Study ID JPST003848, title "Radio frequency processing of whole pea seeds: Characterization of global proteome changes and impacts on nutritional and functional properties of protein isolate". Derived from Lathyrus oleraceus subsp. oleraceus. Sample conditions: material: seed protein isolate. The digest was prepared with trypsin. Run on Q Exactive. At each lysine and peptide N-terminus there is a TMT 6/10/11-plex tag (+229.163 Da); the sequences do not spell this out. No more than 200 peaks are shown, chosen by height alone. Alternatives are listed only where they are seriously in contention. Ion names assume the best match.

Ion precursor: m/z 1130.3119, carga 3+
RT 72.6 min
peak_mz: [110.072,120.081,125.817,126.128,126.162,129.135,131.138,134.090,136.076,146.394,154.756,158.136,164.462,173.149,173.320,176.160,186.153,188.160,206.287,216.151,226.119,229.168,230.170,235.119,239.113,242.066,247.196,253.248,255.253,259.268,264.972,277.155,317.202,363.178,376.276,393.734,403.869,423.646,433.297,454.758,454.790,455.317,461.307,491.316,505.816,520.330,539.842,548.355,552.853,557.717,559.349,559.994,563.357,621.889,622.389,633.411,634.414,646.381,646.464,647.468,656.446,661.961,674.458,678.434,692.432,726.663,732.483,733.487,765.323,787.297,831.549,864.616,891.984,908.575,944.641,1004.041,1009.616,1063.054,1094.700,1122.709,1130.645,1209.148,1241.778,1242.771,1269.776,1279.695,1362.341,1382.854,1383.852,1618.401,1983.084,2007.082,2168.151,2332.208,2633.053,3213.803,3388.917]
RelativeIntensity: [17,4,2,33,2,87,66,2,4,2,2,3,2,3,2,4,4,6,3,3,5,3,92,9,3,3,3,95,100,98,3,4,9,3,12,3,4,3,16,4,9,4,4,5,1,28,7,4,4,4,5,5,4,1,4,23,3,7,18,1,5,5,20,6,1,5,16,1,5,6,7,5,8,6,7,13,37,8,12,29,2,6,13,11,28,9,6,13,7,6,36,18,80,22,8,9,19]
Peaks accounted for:
376.28	y1
433.30	y2
520.33	y3
633.41	y4
732.48	y5
831.55	y6
944.64	y7
2007.08	y16
1004.04	y16^2+
317.20	b1
674.46	b2
908.58	b4
454.79	b4^2+
1009.62	b5
1122.71	b6
1269.78	b7
1382.85	b8
1983.08	b13
2332.21	b16
1279.70	b18^2+
656.45	b2-18
552.85	b6-18^2+
646.46	a2
1241.78	a7
3388.92	precursor
363.18	int. PQH
110.07	immonium H
120.08	immonium F
136.08	immonium Y
230.17	tag ion
126.13	reporter
129.14	reporter
131.14	reporter
634.41	y4 13C
647.47	a2 13C
733.49	y5 13C
1242.77	a7 13C
1383.85	b8 13C
Suggested sequence: SKPHTIFLPQHTDADYILVVLSGK and a sodium ion in place of a proton (+21.982 Da), position not fixed by the fragments - 0.90
Observed mass: 3387.914 Da